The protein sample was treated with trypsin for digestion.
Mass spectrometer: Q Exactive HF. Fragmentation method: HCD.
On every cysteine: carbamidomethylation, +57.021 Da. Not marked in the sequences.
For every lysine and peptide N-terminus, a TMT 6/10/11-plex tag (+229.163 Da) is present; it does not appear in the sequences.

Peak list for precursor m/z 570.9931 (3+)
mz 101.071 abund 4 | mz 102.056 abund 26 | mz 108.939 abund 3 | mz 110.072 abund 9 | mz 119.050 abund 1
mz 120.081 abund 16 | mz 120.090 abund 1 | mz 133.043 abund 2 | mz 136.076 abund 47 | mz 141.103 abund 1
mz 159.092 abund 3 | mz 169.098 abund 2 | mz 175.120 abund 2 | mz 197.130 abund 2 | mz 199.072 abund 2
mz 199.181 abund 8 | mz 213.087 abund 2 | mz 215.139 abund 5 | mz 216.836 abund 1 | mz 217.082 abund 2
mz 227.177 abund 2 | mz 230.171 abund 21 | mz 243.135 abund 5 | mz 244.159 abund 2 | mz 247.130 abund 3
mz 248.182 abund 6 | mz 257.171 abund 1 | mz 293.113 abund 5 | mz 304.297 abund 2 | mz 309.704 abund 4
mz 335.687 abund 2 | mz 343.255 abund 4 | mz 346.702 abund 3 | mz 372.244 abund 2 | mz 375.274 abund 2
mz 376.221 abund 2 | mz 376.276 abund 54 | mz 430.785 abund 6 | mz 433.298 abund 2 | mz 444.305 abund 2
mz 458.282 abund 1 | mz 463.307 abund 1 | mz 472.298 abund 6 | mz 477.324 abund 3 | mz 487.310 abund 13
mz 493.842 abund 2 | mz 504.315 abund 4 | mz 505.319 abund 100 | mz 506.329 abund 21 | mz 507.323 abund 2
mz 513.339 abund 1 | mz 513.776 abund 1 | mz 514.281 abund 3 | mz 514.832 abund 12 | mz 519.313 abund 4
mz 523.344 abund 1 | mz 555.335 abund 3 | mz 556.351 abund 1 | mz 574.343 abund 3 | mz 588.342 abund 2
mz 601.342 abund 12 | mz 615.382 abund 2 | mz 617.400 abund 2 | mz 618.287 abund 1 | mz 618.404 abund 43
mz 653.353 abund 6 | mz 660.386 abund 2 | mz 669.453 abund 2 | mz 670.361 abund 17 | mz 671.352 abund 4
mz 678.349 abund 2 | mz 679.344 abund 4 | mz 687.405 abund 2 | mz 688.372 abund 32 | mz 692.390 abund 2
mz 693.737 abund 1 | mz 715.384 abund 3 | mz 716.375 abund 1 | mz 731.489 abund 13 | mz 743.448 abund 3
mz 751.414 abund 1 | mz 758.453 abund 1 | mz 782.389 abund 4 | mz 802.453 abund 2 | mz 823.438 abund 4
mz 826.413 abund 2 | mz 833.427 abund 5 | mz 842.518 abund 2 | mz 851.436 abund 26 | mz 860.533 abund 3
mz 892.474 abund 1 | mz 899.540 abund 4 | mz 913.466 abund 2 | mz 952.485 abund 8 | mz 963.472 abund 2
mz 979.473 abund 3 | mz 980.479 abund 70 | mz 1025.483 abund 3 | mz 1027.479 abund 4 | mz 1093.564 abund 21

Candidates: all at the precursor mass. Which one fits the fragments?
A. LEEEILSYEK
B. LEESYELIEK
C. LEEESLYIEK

Choose B, LEESYELIEK.

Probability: 99%
Marked peaks: 102.06 (imm. E), 136.08 (imm. Y), 199.07 (internal ES-H2O), 199.18 (internal LI-CO), 215.14 (internal EL-CO), 217.08 (internal ES), 227.18 (internal LI), 230.17 (whole tag), 243.14 (internal EL), 244.16 (y2-H2O 2+), 293.11 (internal YE), 309.70 (y3 2+), 343.26 (b1), 376.28 (y1), 444.31 (a2), 472.30 (b2), 487.31 (y2-H2O), 505.32 (y2), 601.34 (b3), 618.40 (y3), 670.36 (b4-H2O), 688.37 (b4), 731.49 (y4), 823.44 (a5), 833.43 (b5-H2O), 842.52 (y5-H2O), 851.44 (b5), 860.53 (y5), 952.49 (a6), 980.48 (b6), 1093.56 (b7)